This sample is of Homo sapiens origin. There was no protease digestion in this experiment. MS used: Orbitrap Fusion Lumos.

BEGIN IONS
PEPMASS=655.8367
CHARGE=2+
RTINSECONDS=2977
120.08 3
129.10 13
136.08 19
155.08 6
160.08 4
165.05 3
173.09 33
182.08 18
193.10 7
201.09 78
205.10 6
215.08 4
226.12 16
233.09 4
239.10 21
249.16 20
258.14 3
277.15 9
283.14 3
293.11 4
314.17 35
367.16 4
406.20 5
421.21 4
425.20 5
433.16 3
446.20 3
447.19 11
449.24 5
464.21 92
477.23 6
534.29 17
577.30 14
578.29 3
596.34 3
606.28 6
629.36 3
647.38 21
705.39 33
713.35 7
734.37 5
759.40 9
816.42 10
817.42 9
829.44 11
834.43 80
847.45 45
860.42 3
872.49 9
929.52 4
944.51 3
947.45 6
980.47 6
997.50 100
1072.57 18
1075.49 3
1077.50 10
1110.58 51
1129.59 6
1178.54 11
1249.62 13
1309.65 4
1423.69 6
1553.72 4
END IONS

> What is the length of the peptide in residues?
The peptide has 11 residues.

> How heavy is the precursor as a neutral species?
Computed: 1309.659 Da. Method: (m/z − 1.00728) × 2.

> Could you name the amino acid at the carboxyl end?
Y, tyrosine.

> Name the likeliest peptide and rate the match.
#1 AELYEKLPQGY | 99%

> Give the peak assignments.
- 136.08: imm. Y
- 173.09: a2
- 182.08: y1
- 201.09: b2
- 226.12: internal PQ
- 239.10: y2
- 249.16: internal LY-CO
- 258.14: internal EK
- 277.15: internal LY
- 283.14: internal PQG
- 293.11: internal YE
- 314.17: b3
- 367.16: y3
- 406.20: internal ELY
- 421.21: internal YEK
- 446.20: y4-H2O
- 447.19: y4-NH3
- 449.24: a4
- 464.21: y4
- 477.23: b4
- 534.29: internal LYEK
- 577.30: y5
- 606.28: b5
- 705.39: y6
- 734.37: b6
- 816.42: y7-H2O
- 829.44: b7-H2O
- 834.43: y7
- 847.45: b7
- 944.51: b8
- 980.47: y8-NH3
- 997.50: y8
- 1072.57: b9
- 1110.58: y9
- 1129.59: b10

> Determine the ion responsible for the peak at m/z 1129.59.
For m/z 1129.59, the assignment is b10: the first 10 residues (AELYEKLPQG), charge 1+.

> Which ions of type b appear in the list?
b2, b3, b4, b5, b6, b7, b8, b9 and b10.

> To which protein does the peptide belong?
Angiopoietin-1 receptor (TEK, Q02763), residues 1045 to 1055; the same sequence is also encoded elsewhere (other genes: 1).